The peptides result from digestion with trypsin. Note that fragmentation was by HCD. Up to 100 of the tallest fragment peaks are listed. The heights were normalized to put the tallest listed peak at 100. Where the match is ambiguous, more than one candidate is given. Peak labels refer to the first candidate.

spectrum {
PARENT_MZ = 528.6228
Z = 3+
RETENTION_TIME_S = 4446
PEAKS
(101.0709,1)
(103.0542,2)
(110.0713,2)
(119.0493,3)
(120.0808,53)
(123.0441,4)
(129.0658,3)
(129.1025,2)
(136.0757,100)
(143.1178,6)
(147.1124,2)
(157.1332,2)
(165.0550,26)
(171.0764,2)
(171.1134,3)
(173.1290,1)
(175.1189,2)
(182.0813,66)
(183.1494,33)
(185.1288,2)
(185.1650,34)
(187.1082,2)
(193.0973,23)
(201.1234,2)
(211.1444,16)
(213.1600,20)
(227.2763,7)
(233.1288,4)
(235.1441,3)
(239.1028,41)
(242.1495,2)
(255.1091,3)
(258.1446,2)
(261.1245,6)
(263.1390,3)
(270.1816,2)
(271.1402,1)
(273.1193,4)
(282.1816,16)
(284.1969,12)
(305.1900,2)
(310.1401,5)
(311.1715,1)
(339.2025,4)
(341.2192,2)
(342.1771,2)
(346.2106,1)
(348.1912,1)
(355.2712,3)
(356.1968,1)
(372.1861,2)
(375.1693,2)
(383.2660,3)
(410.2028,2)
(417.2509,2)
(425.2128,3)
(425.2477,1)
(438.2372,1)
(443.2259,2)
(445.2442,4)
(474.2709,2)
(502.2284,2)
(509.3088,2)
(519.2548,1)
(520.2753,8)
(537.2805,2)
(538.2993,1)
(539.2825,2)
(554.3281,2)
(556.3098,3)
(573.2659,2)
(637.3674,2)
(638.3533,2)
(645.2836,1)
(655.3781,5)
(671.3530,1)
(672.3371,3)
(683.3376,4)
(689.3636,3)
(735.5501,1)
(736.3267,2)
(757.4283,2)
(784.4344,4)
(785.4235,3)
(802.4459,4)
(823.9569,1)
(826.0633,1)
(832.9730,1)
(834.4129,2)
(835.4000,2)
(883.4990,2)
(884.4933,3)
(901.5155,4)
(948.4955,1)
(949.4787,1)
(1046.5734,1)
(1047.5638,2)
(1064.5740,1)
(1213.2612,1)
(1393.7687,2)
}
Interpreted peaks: 101.0709 (internal-AG-CO), 120.0808 (F immonium), 129.0658 (internal-AG), 136.0757 (Y immonium), 143.1178 (internal-VA-CO), 157.1332 (internal-IA-CO), 171.1134 (internal-VA), 182.0813 (y1), 183.1494 (internal-PI-CO), 185.1288 (internal-IA), 185.1650 (a2), 211.1444 (internal-PI), 213.1600 (b2), 233.1288 (internal-YP-CO), 235.1441 (internal-VY-CO), 239.1028 (y2), 242.1495 (internal-IAG), 255.1091 (internal-GNT-H2O), 261.1245 (internal-YP), 263.1390 (internal-VY), 270.1816 (internal-VAV), 271.1402 (internal-VGN), 273.1193 (internal-GNT), 282.1816 (internal-PIA), 284.1969 (b3), 310.1401 (y3), 339.2025 (internal-PIAG), 342.1771 (internal-AVGN), 348.1912 (internal-TFV), 355.2712 (a4), 372.1861 (internal-VGNT), 383.2660 (b4), 445.2442 (internal-YPIA), 520.2753 (y5), 554.3281 (b6), 637.3674 (b7-H2O), 638.3533 (b7-NH3), 655.3781 (b7), 683.3376 (y6), 784.4344 (b8-H2O), 785.4235 (b8-NH3), 802.4459 (b8), 883.4990 (b9-H2O), 884.4933 (b9-NH3), 901.5155 (b9), 1046.5734 (b10-H2O), 1064.5740 (b10)
Peptide candidates:
1. LVAVGNTFVYPIAGY (confidence 99%)
PTMs: none | Calculated monoisotopic mass: 1582.8395 Da | Error: +4.4 ppm | Observed mass: 1582.847 Da | Termini: one end was not made by the enzyme